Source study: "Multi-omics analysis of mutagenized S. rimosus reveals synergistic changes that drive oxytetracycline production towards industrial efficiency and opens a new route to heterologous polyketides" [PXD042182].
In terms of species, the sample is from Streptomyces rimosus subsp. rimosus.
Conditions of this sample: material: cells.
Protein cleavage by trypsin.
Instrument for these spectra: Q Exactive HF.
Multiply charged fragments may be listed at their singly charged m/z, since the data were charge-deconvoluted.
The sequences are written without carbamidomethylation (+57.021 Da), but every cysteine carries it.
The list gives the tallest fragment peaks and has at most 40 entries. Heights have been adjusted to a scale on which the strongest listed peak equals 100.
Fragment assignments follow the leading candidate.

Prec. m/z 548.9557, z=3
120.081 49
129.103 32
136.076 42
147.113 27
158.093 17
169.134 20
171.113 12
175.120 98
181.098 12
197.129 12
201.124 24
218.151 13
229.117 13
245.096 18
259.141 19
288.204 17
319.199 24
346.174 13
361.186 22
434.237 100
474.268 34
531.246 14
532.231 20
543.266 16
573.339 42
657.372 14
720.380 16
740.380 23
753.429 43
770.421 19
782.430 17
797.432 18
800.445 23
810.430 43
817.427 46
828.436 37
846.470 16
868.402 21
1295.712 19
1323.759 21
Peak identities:
m/z 175.12: y(1)
m/z 361.19: y(3)
m/z 181.10: y(3)++
m/z 474.27: y(4)
m/z 573.34: y(5)
m/z 720.38: y(6)
m/z 817.43: y(7)
m/z 828.44: b(7)
m/z 158.09: y(1)-NH3
m/z 753.43: y(7)-CH4SO
m/z 1323.76: y(12)-CH4SO
m/z 543.27: b(4)-H2O
m/z 740.38: b(6)-NH3
m/z 810.43: b(7)-H2O
m/z 800.45: a(7)
m/z 169.13: PV-CO internal
m/z 171.11: VA internal
m/z 197.13: PV internal
m/z 245.10: PM(ox) internal
m/z 120.08: Imm-F
Candidate sequences:
* EQFRPVAPM(ox)VLADR - very likely, 90%
Chemical formula: C72H117N21O21S
Monoisotopic mass: 1643.8454 Da
Mass error: -0.1 ppm
Share of listed intensity explained: 56%
Bond coverage: 6 of 13
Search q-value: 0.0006
From protein: Decarbamoylnovobiocin carbamoyltransferase (novN, A0ABY3YVV6)
Location: 421-434
Measured neutral mass: 1643.845 Da
Residues the ladder does not order: E1-A7, A12-D13